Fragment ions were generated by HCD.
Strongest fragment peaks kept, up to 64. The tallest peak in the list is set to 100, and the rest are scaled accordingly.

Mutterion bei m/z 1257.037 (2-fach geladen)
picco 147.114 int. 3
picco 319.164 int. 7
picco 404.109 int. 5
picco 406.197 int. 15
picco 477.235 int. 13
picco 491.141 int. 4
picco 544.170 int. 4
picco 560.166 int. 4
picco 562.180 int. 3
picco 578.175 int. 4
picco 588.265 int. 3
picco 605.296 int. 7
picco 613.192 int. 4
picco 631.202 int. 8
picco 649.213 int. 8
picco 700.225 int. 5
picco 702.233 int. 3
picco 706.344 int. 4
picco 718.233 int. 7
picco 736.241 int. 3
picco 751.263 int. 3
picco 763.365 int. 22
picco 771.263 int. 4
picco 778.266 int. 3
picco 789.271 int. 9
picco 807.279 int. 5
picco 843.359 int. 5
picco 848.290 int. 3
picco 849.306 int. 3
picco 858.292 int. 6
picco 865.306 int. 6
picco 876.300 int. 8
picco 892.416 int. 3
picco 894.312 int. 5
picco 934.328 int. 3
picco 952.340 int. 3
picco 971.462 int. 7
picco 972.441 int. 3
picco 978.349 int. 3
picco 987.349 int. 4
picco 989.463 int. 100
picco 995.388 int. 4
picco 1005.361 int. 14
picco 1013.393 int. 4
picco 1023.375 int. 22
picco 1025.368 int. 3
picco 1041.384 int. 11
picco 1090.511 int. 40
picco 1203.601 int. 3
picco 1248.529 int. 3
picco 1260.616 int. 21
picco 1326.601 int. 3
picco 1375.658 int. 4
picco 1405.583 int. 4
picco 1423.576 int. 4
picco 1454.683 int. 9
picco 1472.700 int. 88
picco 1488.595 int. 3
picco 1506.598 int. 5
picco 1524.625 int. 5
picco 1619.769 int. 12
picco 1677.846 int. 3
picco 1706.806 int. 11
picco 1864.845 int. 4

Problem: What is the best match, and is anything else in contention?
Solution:
1. (+42.01)-SC(+57.02)AGAC(+57.02)GTSFPDGLTPEGTQASGDK (confidence 95%)
2. (+42.01)-SC(+57.02)AGC(+57.02)AGTSFPDGLTPEGTQASGDK (confidence 5%)
The peaks leave doubt about the order of one residue pair.

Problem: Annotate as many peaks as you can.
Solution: 989.463: y10 | 1472.700: y15 | 1090.511: y11 | 763.365: y8 | 1023.375: b10-H2O | 1260.616: y13 | 406.197: y4 | 477.235: y5 | 1619.769: y16 | 1706.806: y17 | 1041.384: b10 | 789.271: b8-H2O | 1454.683: y15-H2O | 649.213: b6 | 876.300: b9-H2O | 631.202: b6-H2O | 319.164: y3 | 605.296: y6 | 894.312: b9 | 1524.625: b15 | 807.279: b8 | 1375.658: y14 | 706.344: y7 | 1423.576: b14 | 1013.393: a10 | 1203.601: y12 | 972.441: y10-NH3 | 892.416: y9 | 147.114: y1 | 1248.529: parent-NH3++ | 588.265: y6-NH3